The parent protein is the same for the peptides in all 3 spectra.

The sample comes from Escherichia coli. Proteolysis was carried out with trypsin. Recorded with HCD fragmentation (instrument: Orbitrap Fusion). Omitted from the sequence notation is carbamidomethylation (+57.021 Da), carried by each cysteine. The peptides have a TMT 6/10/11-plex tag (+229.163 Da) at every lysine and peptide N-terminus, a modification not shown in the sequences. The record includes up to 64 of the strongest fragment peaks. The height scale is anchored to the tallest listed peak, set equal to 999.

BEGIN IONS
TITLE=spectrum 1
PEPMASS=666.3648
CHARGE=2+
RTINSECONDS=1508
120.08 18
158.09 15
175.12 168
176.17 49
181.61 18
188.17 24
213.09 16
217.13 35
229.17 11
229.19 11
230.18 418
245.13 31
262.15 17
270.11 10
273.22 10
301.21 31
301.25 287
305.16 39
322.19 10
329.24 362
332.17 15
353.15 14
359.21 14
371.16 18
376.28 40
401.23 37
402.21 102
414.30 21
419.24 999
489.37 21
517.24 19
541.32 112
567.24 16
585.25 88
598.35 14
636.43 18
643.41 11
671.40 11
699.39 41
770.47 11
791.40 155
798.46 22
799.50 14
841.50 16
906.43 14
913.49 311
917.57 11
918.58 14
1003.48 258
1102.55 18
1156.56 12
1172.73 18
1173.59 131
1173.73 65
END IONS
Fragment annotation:
y1 +R: 175.12
y2 +F: 322.19
y3 +P: 419.24
y7: 791.40
y8 +D: 906.43
y9 +P: 1003.48
b1 +V: 329.24
b3 +PD: 541.32
b4 +G: 598.35
b5 +T: 699.39
b6 +V: 798.46
b7 +D: 913.49
y1-NH3: 158.09
y2-NH3: 305.16
y3-H2O: 401.23
y3-NH3: 402.21
y4-NH3: 517.24
a1: 301.25
a5: 671.40
a6: 770.47
int(PD): 213.09
int(PF-CO): 217.13
int(PF): 245.13
int(PDG): 270.11
int(PDGT): 371.16
int(PDGTVD): 585.25
immonium F: 120.08
Best match: VPDGTVDPFR [confident]

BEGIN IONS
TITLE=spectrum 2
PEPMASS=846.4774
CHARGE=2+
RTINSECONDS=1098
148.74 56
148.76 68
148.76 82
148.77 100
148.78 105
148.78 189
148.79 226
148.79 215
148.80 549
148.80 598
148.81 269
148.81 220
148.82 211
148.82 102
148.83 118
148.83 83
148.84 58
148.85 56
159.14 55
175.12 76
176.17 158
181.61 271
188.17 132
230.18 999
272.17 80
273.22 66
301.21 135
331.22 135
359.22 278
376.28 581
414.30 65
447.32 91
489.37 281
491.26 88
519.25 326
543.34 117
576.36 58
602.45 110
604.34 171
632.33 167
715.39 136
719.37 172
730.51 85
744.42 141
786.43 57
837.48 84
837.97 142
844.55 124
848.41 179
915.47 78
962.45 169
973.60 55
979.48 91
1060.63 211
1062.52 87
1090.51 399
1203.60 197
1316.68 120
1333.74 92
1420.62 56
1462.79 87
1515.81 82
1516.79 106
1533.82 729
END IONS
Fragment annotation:
y1 +K: 376.28
y2 +L: 489.37
y3 +I: 602.45
y4 +Q: 730.51
y5 +N: 844.55
y6 +E: 973.60
y7 +S: 1060.63
y9 +CI: 1333.74
b1 +E: 359.22
b2 +C: 519.25
b3 +I: 632.33
b4 +S: 719.37
b5 +E: 848.41
b6 +N: 962.45
b7 +Q: 1090.51
b8 +I: 1203.60
b9 +L: 1316.68
a1: 331.22
a2: 491.26
a3: 604.34
a7: 1062.52
parent-H2O²⁺: 837.48
parent-NH3²⁺: 837.97
Best match: ECISENQILK [confident]

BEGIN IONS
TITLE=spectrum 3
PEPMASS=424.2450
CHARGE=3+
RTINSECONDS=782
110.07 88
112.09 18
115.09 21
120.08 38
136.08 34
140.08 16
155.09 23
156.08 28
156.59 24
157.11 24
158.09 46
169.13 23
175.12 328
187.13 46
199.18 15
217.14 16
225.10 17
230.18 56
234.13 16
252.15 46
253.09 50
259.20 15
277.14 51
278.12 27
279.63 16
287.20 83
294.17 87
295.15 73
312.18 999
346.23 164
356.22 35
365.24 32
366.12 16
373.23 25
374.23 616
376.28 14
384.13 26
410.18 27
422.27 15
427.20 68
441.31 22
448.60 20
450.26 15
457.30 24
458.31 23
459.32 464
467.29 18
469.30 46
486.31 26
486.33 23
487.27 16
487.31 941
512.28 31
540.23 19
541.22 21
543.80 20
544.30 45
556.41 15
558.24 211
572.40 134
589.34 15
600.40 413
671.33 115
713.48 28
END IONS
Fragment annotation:
y1 +R: 175.12
y2 +H: 312.18
y2²⁺: 156.59
y3 +D: 427.20
y4 +M: 558.24
y4²⁺: 279.63
y5 +I: 671.33
b4: 600.40
b5 +I: 713.48
y1-H2O: 157.11
y1-NH3: 158.09
y2-H2O: 294.17
y2-NH3: 295.15
y3-NH3: 410.18
y4-H2O: 540.23
y4-NH3: 541.22
int(DH-CO): 225.10
int(DH): 253.09
int(MDH): 384.13
immonium H: 110.07
immonium R-NH3: 112.09
Best match: GSLLIMDHR [confident]

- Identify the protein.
  Anaerobic glycerol-3-phosphate dehydrogenase subunit A (glpA, P0A9C1).

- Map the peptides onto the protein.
  ECISENQILK (70-79), VPDGTVDPFR (143-152), GSLLIMDHR (231-239).

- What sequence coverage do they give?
  5% coverage, from 29 of 542 residues.